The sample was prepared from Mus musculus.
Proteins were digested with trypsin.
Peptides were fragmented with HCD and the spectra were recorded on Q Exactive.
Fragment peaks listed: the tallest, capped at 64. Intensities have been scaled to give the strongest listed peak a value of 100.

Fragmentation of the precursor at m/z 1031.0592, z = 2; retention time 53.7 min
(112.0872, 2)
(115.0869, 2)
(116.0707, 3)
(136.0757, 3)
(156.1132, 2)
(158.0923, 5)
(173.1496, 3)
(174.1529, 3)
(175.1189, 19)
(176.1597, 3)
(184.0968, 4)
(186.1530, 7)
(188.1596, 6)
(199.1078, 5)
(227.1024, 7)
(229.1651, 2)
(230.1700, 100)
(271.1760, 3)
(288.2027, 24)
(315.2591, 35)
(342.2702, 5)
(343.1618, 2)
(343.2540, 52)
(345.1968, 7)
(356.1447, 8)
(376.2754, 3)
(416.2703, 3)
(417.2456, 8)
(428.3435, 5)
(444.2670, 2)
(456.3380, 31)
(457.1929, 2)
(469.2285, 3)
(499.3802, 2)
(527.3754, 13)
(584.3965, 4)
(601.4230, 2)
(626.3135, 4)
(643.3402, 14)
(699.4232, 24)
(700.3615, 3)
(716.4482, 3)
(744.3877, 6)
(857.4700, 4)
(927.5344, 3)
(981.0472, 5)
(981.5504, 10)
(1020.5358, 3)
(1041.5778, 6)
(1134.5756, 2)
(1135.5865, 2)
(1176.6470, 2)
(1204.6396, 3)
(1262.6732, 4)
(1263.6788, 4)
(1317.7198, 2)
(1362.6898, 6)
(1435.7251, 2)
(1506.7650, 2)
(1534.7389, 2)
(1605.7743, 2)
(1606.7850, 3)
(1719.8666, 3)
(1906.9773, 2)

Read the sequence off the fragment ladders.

The precursor m/z of 1031.0592 at charge 2+ translates to a neutral mass of 2060.104 Da.

y series read C-terminus first; origin at water plus a proton (19.018):
y1 175.1189: +156.1011 = R
y2 288.2027: +113.0838 = L/I
y3 417.2456: +129.0429 = E
y5 643.3402: +226.0946 = maybe E + P; order not shown
y6 744.3877: +101.0475 = T
y7 857.4700: +113.0823 = L/I
y8 1020.5358: +163.0658 = Y
y9 1134.5756: +114.0398 = N
y 1362.6898: +228.1142 = maybe D + L/I, or E + V; order not shown
y 1534.7389: +172.0491 = maybe D + G; order not shown
y 1605.7743: +71.0354 = A
How far from the last y ion to MH+? 455.34 = possibly L/I + L/I, after taking off the terminal +229.16

From a start of one proton (1.007), the b ions read from the N-terminal end:
b1 343.2540: +342.2467 = L/I with the terminal +229.16
b2 456.3380: +113.0840 = L/I
b3 527.3754: +71.0374 = A
b4 584.3965: +57.0211 = G
b5 699.4232: +115.0267 = D
b 927.5344: +228.1112 = maybe D + L/I, or E + V, or M + P; order not shown
b 1041.5778: +114.0434 = N
b 1204.6396: +163.0618 = Y
b 1317.7198: +113.0802 = L/I

Together the steps give [TMT6plex]-LLAGD[gap 228.1112]NYLT[gap 226.0946]ELR, with each open stretch written as its mass. Each L may be isoleucine.

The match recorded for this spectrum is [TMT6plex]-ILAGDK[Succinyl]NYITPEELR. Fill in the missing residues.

228.1112 Da is K[Succinyl], whose residues add up to 228.111.
226.0946 Da is PE, whose residues add up to 226.095.
Calculated mass 2060.099 Da; observed 2060.104 Da.

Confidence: 0.90
Peak annotations: 112.0872 -> Imm-R-NH3 | 136.0757 -> Imm-Y | 158.0923 -> y1-NH3 | 175.1189 -> y1 | 199.1078 -> int(TP) | 227.1024 -> int(PE) | 230.1700 -> whole tag | 271.1760 -> y2-NH3 | 288.2027 -> y2 | 315.2591 -> a1 | 343.1618 -> int(K[Succinyl]N) | 343.2540 -> b1 | 356.1447 -> int(PEE) | 417.2456 -> y3 | 428.3435 -> a2 | 456.3380 -> b2 | 457.1929 -> int(TPEE) | 469.2285 -> int(PEEL) | 499.3802 -> a3 | 527.3754 -> b3 | 584.3965 -> b4 | 626.3135 -> y5-NH3 | 643.3402 -> y5 | 699.4232 -> b5 | 744.3877 -> y6 | 857.4700 -> y7 | 927.5344 -> b6 | 1020.5358 -> y8 | 1041.5778 -> b7 | 1134.5756 -> y9 | 1135.5865 -> y9 isotope | 1176.6470 -> a8 | 1204.6396 -> b8 | 1317.7198 -> b9 | 1362.6898 -> y10 | 1534.7389 -> y12 | 1605.7743 -> y13 | 1606.7850 -> y13 isotope